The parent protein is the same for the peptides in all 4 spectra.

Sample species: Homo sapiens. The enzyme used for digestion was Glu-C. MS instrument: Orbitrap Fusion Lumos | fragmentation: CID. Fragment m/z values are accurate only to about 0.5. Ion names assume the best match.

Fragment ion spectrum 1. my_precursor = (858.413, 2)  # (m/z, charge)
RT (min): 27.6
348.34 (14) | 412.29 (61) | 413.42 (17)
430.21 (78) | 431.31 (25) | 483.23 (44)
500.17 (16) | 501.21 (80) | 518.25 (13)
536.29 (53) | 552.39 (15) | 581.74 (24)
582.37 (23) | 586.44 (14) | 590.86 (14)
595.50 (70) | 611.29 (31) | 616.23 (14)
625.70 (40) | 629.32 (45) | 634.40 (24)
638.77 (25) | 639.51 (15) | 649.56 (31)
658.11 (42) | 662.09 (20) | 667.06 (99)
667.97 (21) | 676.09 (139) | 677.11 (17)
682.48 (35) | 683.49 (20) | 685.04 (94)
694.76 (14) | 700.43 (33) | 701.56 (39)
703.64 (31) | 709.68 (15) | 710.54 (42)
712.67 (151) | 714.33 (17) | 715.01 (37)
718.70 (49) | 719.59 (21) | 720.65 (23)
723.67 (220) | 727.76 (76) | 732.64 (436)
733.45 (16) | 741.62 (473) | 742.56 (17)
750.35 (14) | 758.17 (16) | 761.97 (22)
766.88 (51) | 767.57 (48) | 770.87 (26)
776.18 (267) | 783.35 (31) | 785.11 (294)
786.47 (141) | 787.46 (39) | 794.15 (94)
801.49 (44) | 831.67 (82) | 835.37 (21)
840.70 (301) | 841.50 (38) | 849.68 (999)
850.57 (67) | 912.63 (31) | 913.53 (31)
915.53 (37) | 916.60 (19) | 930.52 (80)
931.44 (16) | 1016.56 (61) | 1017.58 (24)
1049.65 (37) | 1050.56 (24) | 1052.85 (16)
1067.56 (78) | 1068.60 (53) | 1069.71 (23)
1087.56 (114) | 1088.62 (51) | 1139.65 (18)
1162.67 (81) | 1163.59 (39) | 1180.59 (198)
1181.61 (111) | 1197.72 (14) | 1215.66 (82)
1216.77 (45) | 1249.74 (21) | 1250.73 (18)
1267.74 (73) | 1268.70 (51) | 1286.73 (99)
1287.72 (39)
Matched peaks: {"412.29": "b(3)-18", "413.42": "b(3)-18 iso1", "430.21": "b(3)", "483.23": "b(4)-18", "501.21": "b(4)", "536.29": "y(5)", "611.29": "b(5)-18", "629.32": "b(5)", "685.04": "b(12)^2+", "700.43": "b(6)", "712.67": "y(13)^2+", "732.64": "b(13)-18^2+", "741.62": "b(13)^2+", "783.35": "b(7)-18", "785.11": "b(14)^2+ or y(14)-18^2+", "786.47": "y(7)", "787.46": "y(7) iso1", "794.15": "y(14)^2+", "801.49": "b(7)", "849.68": "precursor-18^2+", "913.53": "b(8)-17", "915.53": "y(8)", "916.60": "y(8) iso1", "930.52": "b(8)", "931.44": "b(8) iso1", "1016.56": "y(9)", "1017.58": "y(9) iso1", "1067.56": "b(9)", "1068.60": "b(9) iso1", "1087.56": "y(10)", "1088.62": "y(10) iso1", "1162.67": "b(10)-18", "1180.59": "b(10)", "1181.61": "b(10) iso1", "1215.66": "y(11)", "1216.77": "y(11) iso1", "1267.74": "b(11)", "1286.73": "y(12)", "1287.72": "y(12) iso1"}
Peptide matches:
* EYHAKATEHLSTLSE (confidence 99%)

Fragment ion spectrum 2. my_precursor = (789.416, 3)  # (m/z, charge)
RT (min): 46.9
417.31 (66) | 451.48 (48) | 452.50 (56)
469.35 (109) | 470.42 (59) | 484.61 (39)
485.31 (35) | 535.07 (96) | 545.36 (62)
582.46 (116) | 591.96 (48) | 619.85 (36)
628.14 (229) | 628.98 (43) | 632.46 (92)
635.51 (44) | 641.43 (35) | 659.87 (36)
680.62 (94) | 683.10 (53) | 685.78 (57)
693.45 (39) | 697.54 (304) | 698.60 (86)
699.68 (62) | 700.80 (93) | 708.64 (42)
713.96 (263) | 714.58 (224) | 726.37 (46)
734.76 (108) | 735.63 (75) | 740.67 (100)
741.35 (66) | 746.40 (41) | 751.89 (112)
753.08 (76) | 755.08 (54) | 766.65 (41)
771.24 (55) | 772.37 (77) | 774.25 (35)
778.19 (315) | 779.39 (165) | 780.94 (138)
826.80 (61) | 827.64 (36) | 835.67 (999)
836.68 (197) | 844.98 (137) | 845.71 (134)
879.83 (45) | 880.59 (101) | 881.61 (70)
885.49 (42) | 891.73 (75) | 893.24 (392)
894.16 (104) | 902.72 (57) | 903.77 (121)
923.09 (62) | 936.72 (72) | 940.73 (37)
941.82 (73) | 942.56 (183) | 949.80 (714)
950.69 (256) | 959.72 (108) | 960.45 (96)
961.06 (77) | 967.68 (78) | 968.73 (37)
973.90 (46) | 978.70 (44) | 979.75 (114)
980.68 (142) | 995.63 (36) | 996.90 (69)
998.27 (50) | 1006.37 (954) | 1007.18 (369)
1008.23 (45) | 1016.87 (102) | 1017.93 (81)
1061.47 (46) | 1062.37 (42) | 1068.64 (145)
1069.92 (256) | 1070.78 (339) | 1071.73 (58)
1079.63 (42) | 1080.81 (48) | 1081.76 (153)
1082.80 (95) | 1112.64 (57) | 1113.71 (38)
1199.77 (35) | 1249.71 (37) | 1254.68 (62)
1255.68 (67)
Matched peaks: {"417.31": "y(3)", "469.35": "b(4)", "535.07": "y(9)^2+", "545.36": "y(4)", "582.46": "b(5)", "628.14": "y(11)^2+", "632.46": "y(5)", "697.54": "b(6)", "698.60": "b(6) iso1", "700.80": "b(12)^2+", "713.96": "y(18)^3+", "740.67": "b(19)^3+", "778.19": "y(13)^2+", "835.67": "y(14)^2+", "880.59": "y(7)", "881.61": "y(7) iso1", "893.24": "y(15)^2+", "949.80": "y(16)^2+", "967.68": "y(8)", "968.73": "y(8) iso1", "1006.37": "y(17)^2+", "1068.64": "y(9)", "1069.92": "y(18)^2+", "1112.64": "b(9)", "1113.71": "b(9) iso1", "1199.77": "b(10)", "1254.68": "y(11)"}
Peptide matches:
* NLKLLDNWDSVTSTFSKLRE (confidence 99%)

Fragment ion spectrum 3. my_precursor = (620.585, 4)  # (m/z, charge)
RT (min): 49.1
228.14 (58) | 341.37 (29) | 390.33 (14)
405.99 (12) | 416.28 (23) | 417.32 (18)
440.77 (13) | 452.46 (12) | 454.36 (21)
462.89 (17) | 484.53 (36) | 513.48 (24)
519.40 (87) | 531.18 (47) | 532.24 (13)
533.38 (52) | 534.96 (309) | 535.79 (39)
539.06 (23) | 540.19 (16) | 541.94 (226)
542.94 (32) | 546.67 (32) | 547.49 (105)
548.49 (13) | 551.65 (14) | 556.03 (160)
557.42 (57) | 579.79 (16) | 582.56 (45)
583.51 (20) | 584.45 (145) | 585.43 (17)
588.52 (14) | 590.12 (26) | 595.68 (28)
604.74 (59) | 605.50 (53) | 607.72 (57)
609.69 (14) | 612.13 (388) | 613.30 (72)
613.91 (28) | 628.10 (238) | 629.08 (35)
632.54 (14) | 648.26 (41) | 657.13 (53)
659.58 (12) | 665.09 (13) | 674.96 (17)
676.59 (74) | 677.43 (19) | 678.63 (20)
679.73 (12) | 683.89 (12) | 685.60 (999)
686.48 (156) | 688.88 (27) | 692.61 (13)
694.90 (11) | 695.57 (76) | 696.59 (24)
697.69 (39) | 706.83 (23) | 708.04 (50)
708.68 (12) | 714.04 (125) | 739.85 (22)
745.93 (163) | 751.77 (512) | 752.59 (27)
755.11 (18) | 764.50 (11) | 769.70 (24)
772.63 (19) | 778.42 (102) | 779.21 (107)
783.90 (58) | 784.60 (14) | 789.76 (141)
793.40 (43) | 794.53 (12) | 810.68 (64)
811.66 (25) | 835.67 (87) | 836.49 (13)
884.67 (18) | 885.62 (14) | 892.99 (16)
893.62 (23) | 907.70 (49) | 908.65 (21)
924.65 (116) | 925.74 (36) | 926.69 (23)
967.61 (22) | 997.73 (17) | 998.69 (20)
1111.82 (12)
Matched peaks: {"228.14": "b(2)", "341.37": "b(3)", "519.40": "y(13)^3+", "534.96": "y(9)^2+", "556.03": "b(9)^2+", "582.56": "b(5)", "583.51": "b(5) iso1", "584.45": "y(10)^2+", "628.10": "y(11)^2+", "657.13": "b(11)^2+", "685.60": "y(12)^2+", "695.57": "b(6)", "696.59": "b(6) iso1", "714.04": "y(18)^3+", "751.77": "y(19)^3+", "778.42": "y(13)^2+ or b(20)^3+", "789.76": "y(20)^3+", "810.68": "b(7)", "811.66": "b(7) iso1", "835.67": "y(14)^2+", "924.65": "b(8) or b(16)^2+", "967.61": "y(8)"}
Peptide matches:
* LNLKLLDNWDSVTSTFSKLRE (confidence 99%)

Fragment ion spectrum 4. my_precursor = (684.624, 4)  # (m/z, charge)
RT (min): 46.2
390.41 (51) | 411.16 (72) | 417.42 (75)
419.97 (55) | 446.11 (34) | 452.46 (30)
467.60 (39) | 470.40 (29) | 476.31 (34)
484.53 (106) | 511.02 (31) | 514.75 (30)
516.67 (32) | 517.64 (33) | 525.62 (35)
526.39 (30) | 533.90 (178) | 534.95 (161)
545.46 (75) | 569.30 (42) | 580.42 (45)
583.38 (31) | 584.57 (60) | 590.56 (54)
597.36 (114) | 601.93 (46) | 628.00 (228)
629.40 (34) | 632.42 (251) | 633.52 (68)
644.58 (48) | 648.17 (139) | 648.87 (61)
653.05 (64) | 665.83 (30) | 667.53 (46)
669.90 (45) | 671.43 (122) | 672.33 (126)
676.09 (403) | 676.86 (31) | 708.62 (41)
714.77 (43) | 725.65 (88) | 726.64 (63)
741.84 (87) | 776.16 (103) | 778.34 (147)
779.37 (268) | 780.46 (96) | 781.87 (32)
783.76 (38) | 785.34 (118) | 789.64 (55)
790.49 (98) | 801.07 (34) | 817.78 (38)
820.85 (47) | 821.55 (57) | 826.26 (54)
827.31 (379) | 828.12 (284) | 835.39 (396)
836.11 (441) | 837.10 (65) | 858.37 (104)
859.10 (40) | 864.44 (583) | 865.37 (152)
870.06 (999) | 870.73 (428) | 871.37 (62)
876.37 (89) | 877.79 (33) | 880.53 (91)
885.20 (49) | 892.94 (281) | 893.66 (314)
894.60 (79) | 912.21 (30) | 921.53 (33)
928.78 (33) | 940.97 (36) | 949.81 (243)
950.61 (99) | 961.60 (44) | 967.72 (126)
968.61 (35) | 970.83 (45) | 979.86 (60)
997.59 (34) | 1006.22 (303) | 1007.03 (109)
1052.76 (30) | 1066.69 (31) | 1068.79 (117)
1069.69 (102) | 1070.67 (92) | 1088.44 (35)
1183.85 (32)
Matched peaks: {"417.42": "y(3)", "484.53": "b(4) or y(8)^2+", "533.90": "b(9)^2+", "545.46": "y(4)", "597.36": "b(5)", "628.00": "y(11)^2+", "632.42": "y(5)", "633.52": "y(5) iso1", "671.43": "y(17)^3+", "725.65": "b(6)", "741.84": "b(12)^2+", "776.16": "b(13)-18^2+", "778.34": "y(13)^2+", "779.37": "y(6)", "780.46": "y(6) iso1", "785.34": "b(13)^2+", "827.31": "y(21)^3+", "835.39": "y(14)^2+", "870.06": "y(22)^3+", "880.53": "y(7)", "892.94": "y(15)^2+", "949.81": "y(16)^2+", "967.72": "y(8)", "968.61": "y(8) iso1", "1006.22": "y(17)^2+", "1066.69": "b(9)", "1068.79": "y(9)"}
Peptide matches:
* KQLNLKLLDNWDSVTSTFSKLRE (confidence 99%)

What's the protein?
Apolipoprotein A-I (APOA1, P02647).

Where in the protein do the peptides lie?
KQLNLKLLDNWDSVTSTFSKLRE (64-86), LNLKLLDNWDSVTSTFSKLRE (66-86), NLKLLDNWDSVTSTFSKLRE (67-86), EYHAKATEHLSTLSE (215-229).

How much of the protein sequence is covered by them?
The peptides include 38 of the 267 residues of the protein (14%).